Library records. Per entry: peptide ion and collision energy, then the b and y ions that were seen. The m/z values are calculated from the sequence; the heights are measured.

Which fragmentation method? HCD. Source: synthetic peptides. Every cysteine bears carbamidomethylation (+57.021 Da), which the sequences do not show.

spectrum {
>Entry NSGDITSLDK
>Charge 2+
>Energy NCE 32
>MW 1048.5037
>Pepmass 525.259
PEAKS
147.113 [14] "y1"
202.082 [56] "b2"
259.104 [4] "b3"
262.140 [29] "y2"
338.697 [2] "y6 2+"
374.131 [14] "b4"
375.224 [15] "y3"
462.256 [41] "y4"
468.238 [4] "y9 2+"
487.215 [2] "b5"
563.304 [91] "y5"
676.388 [42] "y6"
791.415 [29] "y7"
848.436 [100] "y8"
935.468 [29] "y9"
}

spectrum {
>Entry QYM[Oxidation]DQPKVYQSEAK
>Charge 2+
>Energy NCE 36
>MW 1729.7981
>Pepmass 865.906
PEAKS
147.113 [51] "y1"
218.150 [76] "y2"
292.129 [37] "b2"
347.193 [9] "y3"
434.225 [44] "y4"
554.192 [16] "b4"
562.283 [20] "y5"
682.250 [5] "b5"
725.346 [61] "y6"
824.415 [29] "y7"
952.510 [16] "y8"
1049.563 [100] "y9"
1292.648 [8] "y11"
}

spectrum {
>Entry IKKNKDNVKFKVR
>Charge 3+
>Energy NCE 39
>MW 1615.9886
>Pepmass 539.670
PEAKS
175.119 [36] "y1"
242.186 [8] "b2"
274.187 [11] "y2"
339.227 [10] "y5 2+"
402.282 [21] "y3"
445.782 [14] "y7 2+"
470.782 [6] "b8 2+"
503.296 [8] "y8 2+"
549.351 [88] "y4"
567.343 [26] "y9 2+"
624.365 [59] "y10 2+"
677.446 [55] "y5"
688.412 [100] "y11 2+"
752.460 [36] "y12 2+"
776.514 [9] "y6"
890.557 [25] "y7"
1005.584 [33] "y8"
1133.679 [15] "y9"
1247.722 [11] "y10"
}

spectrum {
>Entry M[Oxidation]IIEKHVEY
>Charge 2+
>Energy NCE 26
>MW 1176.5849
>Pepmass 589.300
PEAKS
182.081 [33] "y1"
261.127 [26] "b2"
311.124 [14] "y2"
374.211 [21] "b3"
410.192 [5] "y3"
434.241 [24] "b7 2+"
498.763 [100] "b8 2+"
503.253 [9] "b4"
547.251 [9] "y4"
675.346 [11] "y5"
768.407 [8] "b6"
804.389 [28] "y6"
867.476 [37] "b7"
917.473 [70] "y7"
1030.557 [10] "y8"
}

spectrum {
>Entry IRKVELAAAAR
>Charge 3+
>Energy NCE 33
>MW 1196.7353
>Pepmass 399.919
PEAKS
175.119 [33] "y1"
194.619 [2] "y4 2+"
230.137 [2] "y5 2+"
246.156 [13] "y2"
249.182 [6] "b4 2+"
270.192 [12] "b2"
313.703 [9] "b5 2+"
317.193 [46] "y3"
370.245 [7] "b6 2+"
388.230 [100] "y4"
398.287 [13] "b3"
405.763 [3] "b7 2+"
459.267 [84] "y5"
497.356 [7] "b4"
542.833 [2] "y10 2+"
572.352 [16] "y6"
626.398 [24] "b5"
701.394 [3] "y7"
739.482 [3] "b6"
810.520 [1] "b7"
}

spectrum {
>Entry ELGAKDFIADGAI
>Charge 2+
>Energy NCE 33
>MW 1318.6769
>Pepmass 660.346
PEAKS
132.102 [100] "y1"
203.139 [30] "y2"
243.134 [27] "b2"
260.160 [12] "y3"
300.155 [11] "b3"
559.309 [6] "y6"
614.314 [17] "b6"
761.383 [27] "b7"
874.467 [35] "b8"
945.504 [16] "b9"
1060.531 [17] "b10"
1077.557 [11] "y11"
1117.552 [24] "b11"
1188.589 [14] "b12"
}

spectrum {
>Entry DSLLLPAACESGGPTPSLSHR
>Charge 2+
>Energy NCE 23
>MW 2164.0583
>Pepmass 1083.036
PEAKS
175.119 [10] "y1"
316.150 [23] "b3"
399.210 [9] "y3"
429.234 [75] "b4"
542.318 [37] "b5"
696.379 [16] "y6"
781.445 [5] "b8"
812.381 [100] "y16 2+"
868.923 [30] "y17 2+"
894.479 [7] "y8"
925.465 [9] "y18 2+"
951.501 [6] "y9"
1008.522 [4] "y10"
1025.523 [19] "y20 2+"
1095.554 [7] "y11"
1384.627 [4] "y13"
1623.754 [9] "y16"
}

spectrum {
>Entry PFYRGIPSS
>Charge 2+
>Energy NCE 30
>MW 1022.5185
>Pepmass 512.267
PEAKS
106.050 [8] "y1"
193.082 [5] "y2"
245.128 [7] "b2"
290.135 [72] "y3"
311.161 [2] "b5 2+"
367.703 [26] "b6 2+"
416.229 [27] "b7 2+"
459.745 [12] "b8 2+"
460.240 [6] "y5"
564.293 [6] "b4"
616.341 [5] "y6"
621.314 [7] "b5"
734.398 [100] "b6"
779.405 [34] "y7"
918.483 [8] "b8"
926.473 [29] "y8"
}

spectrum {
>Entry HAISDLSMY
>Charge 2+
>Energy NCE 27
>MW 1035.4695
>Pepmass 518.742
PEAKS
182.081 [100] "y1"
209.103 [6] "b2"
313.122 [24] "y2"
322.187 [6] "b3"
362.685 [5] "b7 2+"
400.154 [1] "y3"
409.219 [3] "b4"
524.246 [16] "b5"
637.330 [24] "b6"
724.362 [76] "b7"
855.403 [25] "b8"
}